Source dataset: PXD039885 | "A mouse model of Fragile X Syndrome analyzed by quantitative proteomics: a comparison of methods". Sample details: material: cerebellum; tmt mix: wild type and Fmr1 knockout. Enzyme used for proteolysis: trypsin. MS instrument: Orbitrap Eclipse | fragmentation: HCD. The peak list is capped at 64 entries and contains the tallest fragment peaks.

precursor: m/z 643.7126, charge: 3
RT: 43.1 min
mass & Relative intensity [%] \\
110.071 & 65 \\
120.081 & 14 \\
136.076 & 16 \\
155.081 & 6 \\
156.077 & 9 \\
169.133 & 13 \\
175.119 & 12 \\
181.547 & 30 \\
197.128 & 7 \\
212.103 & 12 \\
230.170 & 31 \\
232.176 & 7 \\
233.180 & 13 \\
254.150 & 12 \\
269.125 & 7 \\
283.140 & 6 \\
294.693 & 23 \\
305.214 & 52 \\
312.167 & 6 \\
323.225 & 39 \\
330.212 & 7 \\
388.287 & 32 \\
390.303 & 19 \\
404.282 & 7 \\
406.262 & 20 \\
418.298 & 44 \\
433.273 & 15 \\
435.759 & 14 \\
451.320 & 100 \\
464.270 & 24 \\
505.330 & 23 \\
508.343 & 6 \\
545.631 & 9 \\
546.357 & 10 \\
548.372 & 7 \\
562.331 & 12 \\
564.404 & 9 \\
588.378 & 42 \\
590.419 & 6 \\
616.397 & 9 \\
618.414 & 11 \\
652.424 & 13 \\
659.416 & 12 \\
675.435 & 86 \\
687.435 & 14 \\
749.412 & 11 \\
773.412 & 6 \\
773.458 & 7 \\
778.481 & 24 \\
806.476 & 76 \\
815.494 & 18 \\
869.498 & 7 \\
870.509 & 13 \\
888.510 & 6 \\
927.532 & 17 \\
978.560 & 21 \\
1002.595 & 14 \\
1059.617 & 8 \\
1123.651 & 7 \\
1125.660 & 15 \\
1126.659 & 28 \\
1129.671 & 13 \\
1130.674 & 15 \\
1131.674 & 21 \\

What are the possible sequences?
(tmtpro)-ISLGMPVGPNAHK(tmtpro), 99%

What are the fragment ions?
451.320 -> y(1), 675.435 -> b(4), 806.476 -> b(5), 110.071 -> imm. H, 305.214 -> intact tag, 418.298 -> b(1), 588.378 -> y(2), 778.481 -> a(5), 464.270 -> y(6)^2+, 505.330 -> b(2), 294.693 -> y(2)^2+, 390.303 -> a(1), 927.532 -> y(6), 1002.595 -> b(7), 435.759 -> y(5)^2+, 870.509 -> y(5), 169.133 -> int. PV-CO, 659.416 -> y(3), 562.331 -> y(8)^2+, 254.150 -> int. PVG, 212.103 -> int. PN, 618.414 -> b(3), 1059.617 -> b(8), 773.458 -> y(4), 197.128 -> int. PV, 1123.651 -> y(8), 330.212 -> y(3)^2+, 269.125 -> int. GPN, 590.419 -> a(3), 283.140 -> int. PNA, 155.081 -> int. GP

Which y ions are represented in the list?
y1, y2, y3, y4, y5, y6 and y8.

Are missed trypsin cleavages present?
No.